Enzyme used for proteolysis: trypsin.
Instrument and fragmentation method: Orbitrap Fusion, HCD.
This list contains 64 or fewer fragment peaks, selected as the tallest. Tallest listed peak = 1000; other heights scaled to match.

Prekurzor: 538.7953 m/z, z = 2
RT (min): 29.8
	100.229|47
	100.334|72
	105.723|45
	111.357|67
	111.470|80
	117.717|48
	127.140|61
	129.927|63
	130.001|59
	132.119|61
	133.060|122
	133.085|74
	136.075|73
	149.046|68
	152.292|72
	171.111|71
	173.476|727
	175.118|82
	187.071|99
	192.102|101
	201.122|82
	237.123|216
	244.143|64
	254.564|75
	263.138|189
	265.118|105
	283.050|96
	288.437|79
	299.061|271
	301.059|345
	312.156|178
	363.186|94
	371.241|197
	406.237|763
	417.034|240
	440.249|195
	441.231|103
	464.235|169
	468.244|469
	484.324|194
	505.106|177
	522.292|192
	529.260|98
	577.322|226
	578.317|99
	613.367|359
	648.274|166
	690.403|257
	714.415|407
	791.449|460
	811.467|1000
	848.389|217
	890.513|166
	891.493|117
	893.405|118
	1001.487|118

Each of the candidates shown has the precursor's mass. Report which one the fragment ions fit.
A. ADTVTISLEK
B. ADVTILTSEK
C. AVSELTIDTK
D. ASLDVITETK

B

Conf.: 0.95
Explained peaks: 791.449 y7+ | 714.415 b7+ | 613.367 b6+ | 690.403 y6+ | 577.322 y5+ | 464.235 y4+ | 890.513 y8+ | 187.071 b2+ | 363.186 y3+